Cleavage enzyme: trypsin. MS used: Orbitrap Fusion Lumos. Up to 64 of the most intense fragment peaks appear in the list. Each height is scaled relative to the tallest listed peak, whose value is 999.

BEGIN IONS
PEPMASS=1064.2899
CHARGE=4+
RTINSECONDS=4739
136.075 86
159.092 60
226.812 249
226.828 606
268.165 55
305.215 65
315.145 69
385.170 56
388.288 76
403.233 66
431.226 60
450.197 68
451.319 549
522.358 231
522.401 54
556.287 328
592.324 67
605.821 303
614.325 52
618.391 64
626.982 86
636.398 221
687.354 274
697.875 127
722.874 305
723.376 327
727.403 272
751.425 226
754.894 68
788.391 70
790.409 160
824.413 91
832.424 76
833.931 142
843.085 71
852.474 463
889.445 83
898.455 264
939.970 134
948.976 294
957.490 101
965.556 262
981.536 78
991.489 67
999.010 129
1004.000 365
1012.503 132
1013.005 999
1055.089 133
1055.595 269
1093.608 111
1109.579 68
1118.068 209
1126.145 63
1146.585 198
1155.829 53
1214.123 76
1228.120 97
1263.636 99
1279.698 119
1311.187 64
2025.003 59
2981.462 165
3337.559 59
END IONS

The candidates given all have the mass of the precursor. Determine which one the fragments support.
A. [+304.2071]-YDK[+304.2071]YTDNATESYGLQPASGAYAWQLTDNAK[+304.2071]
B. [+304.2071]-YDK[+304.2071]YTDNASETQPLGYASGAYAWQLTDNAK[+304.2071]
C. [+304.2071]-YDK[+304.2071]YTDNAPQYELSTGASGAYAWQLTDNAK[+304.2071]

The answer is B. For the b and y ions, the match counts are 16 for A, 19 for B and 13 for C.

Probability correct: 99%
What each peak is: 1013.01 b12++, 451.32 y1+, 852.47 y5+, 1004.00 b12-H2O++, 948.98 b11++, 898.46 b10++, 965.56 y6+, 522.36 y2+, 751.43 y4+, 636.40 y3+, 1118.07 b14++, 1146.59 b15++, 790.41 b8++, 833.93 b9++, 939.97 b11-H2O++, 697.88 b6++, 1093.61 y7+, 1263.64 b17++, 1228.12 b16++, 136.08 imm. Y, 889.45 b10-H2O++, 315.15 int(WQ), 754.89 b7++, 305.22 intact tag, 618.39 y3-H2O+, 159.09 imm. W, 431.23 int(PLGY), 2025.00 b12+, 268.17 int(PLG)